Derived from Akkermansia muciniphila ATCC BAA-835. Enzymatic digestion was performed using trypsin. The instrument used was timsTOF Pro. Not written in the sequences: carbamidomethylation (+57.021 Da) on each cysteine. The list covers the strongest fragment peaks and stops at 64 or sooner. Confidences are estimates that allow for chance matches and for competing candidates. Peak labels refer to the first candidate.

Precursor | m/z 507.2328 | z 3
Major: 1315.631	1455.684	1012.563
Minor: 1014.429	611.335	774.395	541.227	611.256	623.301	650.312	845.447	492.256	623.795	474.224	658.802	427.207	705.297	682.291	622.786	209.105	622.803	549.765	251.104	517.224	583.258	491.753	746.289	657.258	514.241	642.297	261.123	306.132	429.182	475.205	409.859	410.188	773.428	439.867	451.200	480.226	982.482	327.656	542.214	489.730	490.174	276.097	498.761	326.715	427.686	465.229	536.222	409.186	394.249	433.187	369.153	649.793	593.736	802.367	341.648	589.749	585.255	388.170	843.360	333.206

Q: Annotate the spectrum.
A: y11 at 1315.631; y5 at 611.335; y6 at 774.395; b6-CH4SO at 611.256; y10++ 13C at 623.301; y7 at 845.447; b7-CH4SO at 682.291; y10++ at 622.803; y8++ at 491.753; b7 at 746.289; y8 at 982.482; b3 at 276.097; internal TSYL at 465.229; y11-NH3++ at 649.793

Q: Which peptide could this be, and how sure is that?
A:
1. GM(ox)AFDHAYTSYLK: very strong, 99%

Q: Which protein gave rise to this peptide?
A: 2,3-bisphosphoglycerate-dependent phosphoglycerate mutase (gpmA, B2UQ72), residues 47 to 59.

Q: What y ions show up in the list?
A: y5, y6, y7, y8, y10 and y11.

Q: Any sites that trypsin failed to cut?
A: The peptide contains none.